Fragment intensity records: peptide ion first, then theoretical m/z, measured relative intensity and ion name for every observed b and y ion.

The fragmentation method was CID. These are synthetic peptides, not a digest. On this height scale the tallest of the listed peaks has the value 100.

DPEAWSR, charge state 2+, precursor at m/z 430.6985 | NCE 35
175.119 Th, 7.9 <y1+>;
213.087 Th, 30.2 <b2+>;
260.137 Th, 0.9 <y4++>;
262.151 Th, 36.3 <y2+>;
324.659 Th, 10.3 <y5++>;
342.130 Th, 48.6 <b3+>;
373.185 Th, 45.6 <y6++>;
413.167 Th, 83.0 <b4+>;
448.230 Th, 100.0 <y3+>;
519.267 Th, 81.3 <y4+>;
599.246 Th, 16.3 <b5+>;
648.310 Th, 48.1 <y5+>;
686.278 Th, 4.1 <b6+>;
745.363 Th, 0.4 <y6+>

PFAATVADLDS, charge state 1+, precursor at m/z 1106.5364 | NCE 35
316.166 Th, 2.9 <b3+>;
387.203 Th, 5.5 <b4+>;
449.188 Th, 0.3 <y4+>;
488.250 Th, 4.1 <b5+>;
520.225 Th, 1.0 <y5+>;
587.319 Th, 11.8 <b6+>;
619.293 Th, 1.3 <y6+>;
658.356 Th, 9.2 <b7+>;
720.341 Th, 2.7 <y7+>;
773.383 Th, 30.2 <b8+>;
791.378 Th, 3.1 <y8+>;
862.415 Th, 1.2 <y9+>;
886.467 Th, 31.8 <b9+>;
1001.494 Th, 100.0 <b10+>

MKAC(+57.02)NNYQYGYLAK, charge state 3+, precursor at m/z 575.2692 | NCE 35
218.150 Th, 3.0 <y2+>;
246.109 Th, 0.5 <b4++>;
260.143 Th, 6.7 <b2+>;
276.163 Th, 0.7 <y5++>;
331.180 Th, 6.4 <b3+>;
331.234 Th, 6.4 <y3+>;
357.695 Th, 9.3 <y6++>;
360.152 Th, 4.9 <b6++>;
421.724 Th, 7.6 <y7++>;
441.683 Th, 26.8 <b7++>;
491.210 Th, 8.0 <b4+>;
494.297 Th, 8.0 <y4+>;
503.256 Th, 11.1 <y8++>;
505.713 Th, 28.2 <b8++>;
551.319 Th, 50.2 <y5+>;
560.277 Th, 6.1 <y9++>;
587.244 Th, 6.7 <b9++>;
605.253 Th, 2.8 <b5+>;
615.755 Th, 1.2 <b10++>;
617.299 Th, 7.0 <y10++>;
697.287 Th, 4.7 <b11++>;
697.314 Th, 4.7 <y11++>;
714.382 Th, 100.0 <y6+>;
719.296 Th, 9.6 <b6+>;
732.832 Th, 15.8 <y12++>;
789.347 Th, 6.3 <b13++>;
796.880 Th, 6.7 <y13++>;
842.441 Th, 52.9 <y7+>;
882.360 Th, 12.0 <b7+>;
1005.504 Th, 3.6 <y8+>;
1010.418 Th, 5.6 <b8+>;
1119.547 Th, 0.2 <y9+>;
1173.482 Th, 0.1 <b9+>;
1230.503 Th, 0.1 <b10+>;
1233.590 Th, 0.1 <y10+>

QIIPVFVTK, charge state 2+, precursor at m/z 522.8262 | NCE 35
147.113 Th, 0.1 <y1+>;
242.150 Th, 6.5 <b2+>;
248.160 Th, 3.6 <y2+>;
297.186 Th, 0.1 <y5++>;
345.713 Th, 69.0 <y6++>;
347.229 Th, 5.6 <y3+>;
355.234 Th, 5.2 <b3+>;
402.255 Th, 9.6 <y7++>;
452.287 Th, 0.5 <b4+>;
458.797 Th, 0.5 <y8++>;
494.297 Th, 22.3 <y4+>;
551.355 Th, 0.2 <b5+>;
593.366 Th, 2.9 <y5+>;
690.419 Th, 100.0 <y6+>;
698.424 Th, 0.3 <b6+>;
797.492 Th, 0.6 <b7+>;
803.503 Th, 16.5 <y7+>;
898.540 Th, 0.6 <b8+>;
916.587 Th, 0.7 <y8+>

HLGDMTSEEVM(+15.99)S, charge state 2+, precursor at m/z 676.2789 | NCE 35
251.150 Th, 0.4 <b2+>;
253.085 Th, 10.2 <y2+>;
308.172 Th, 0.2 <b3+>;
328.147 Th, 0.5 <b6++>;
352.154 Th, 5.0 <y3+>;
423.199 Th, 1.3 <b4+>;
436.184 Th, 0.4 <b8++>;
481.196 Th, 2.8 <y4+>;
500.706 Th, 2.2 <b9++>;
550.240 Th, 11.1 <b10++>;
554.239 Th, 4.4 <b5+>;
610.239 Th, 5.9 <y5+>;
623.758 Th, 100.0 <b11++>;
655.287 Th, 4.7 <b6+>;
697.271 Th, 4.0 <y6+>;
742.319 Th, 3.7 <b7+>;
798.319 Th, 2.7 <y7+>;
871.361 Th, 10.7 <b8+>;
929.359 Th, 0.8 <y8+>;
1000.404 Th, 16.9 <b9+>;
1044.386 Th, 0.2 <y9+>;
1099.472 Th, 42.6 <b10+>;
1101.407 Th, 1.7 <y10+>;
1214.492 Th, 0.1 <y11+>;
1246.508 Th, 0.5 <b11+>

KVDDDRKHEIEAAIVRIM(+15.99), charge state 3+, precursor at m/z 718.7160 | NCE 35
228.171 Th, 1.4 <b2+>;
279.137 Th, 4.8 <y2+>;
287.129 Th, 0.9 <b5++>;
324.199 Th, 0.6 <y5++>;
343.198 Th, 15.3 <b3+>;
365.180 Th, 0.6 <b6++>;
395.236 Th, 2.1 <y7++>;
429.227 Th, 5.6 <b7++>;
435.238 Th, 12.8 <y3+>;
458.225 Th, 25.8 <b4+>;
497.757 Th, 10.2 <b8++>;
516.299 Th, 3.4 <y9++>;
534.307 Th, 48.9 <y4+>;
562.278 Th, 57.6 <b9++>;
573.251 Th, 24.4 <b5+>;
618.820 Th, 53.8 <b10++>;
647.391 Th, 59.7 <y5+>;
649.350 Th, 69.3 <y11++>;
683.341 Th, 100.0 <b11++>;
718.428 Th, 1.2 <y6+>;
718.860 Th, 0.1 <b12++>;
729.353 Th, 5.5 <b6+>;
754.379 Th, 72.0 <b13++>;
789.465 Th, 75.9 <y7+>;
791.448 Th, 63.9 <y13++>;
810.921 Th, 61.6 <b14++>;
848.962 Th, 90.9 <y14++>;
857.448 Th, 38.3 <b7+>;
860.455 Th, 25.8 <b15++>;
906.475 Th, 48.5 <y15++>;
918.508 Th, 68.3 <y8+>;
938.505 Th, 19.5 <b16++>;
963.989 Th, 87.5 <y16++>;
994.506 Th, 23.2 <b8+>;
995.047 Th, 23.2 <b17++>;
1013.523 Th, 57.1 <y17++>;
1031.592 Th, 43.9 <y9+>;
1123.549 Th, 4.0 <b9+>;
1160.634 Th, 18.4 <y10+>;
1236.633 Th, 0.5 <b10+>;
1297.693 Th, 2.7 <y11+>;
1425.788 Th, 0.9 <y12+>;
1507.750 Th, 0.1 <b13+>

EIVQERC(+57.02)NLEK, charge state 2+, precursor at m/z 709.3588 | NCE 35
243.134 Th, 12.5 <b2+>;
276.155 Th, 14.8 <y2+>;
332.160 Th, 0.3 <y5++>;
342.202 Th, 3.4 <b3+>;
378.206 Th, 1.1 <b6++>;
389.239 Th, 8.1 <y3+>;
410.211 Th, 1.3 <y6++>;
458.221 Th, 1.5 <b7++>;
470.261 Th, 3.9 <b4+>;
474.732 Th, 1.5 <y7++>;
503.282 Th, 6.7 <y4+>;
515.243 Th, 9.5 <b8++>;
538.761 Th, 21.4 <y8++>;
571.785 Th, 18.5 <b9++>;
588.296 Th, 86.5 <y9++>;
599.304 Th, 8.0 <b5+>;
636.306 Th, 8.6 <b10++>;
644.838 Th, 64.8 <y10++>;
663.313 Th, 23.6 <y5+>;
755.405 Th, 13.8 <b6+>;
819.414 Th, 50.8 <y6+>;
915.435 Th, 9.7 <b7+>;
948.457 Th, 26.7 <y7+>;
1029.478 Th, 39.6 <b8+>;
1076.515 Th, 33.6 <y8+>;
1142.562 Th, 70.0 <b9+>;
1175.584 Th, 20.1 <y9+>;
1271.605 Th, 100.0 <b10+>;
1288.668 Th, 1.0 <y10+>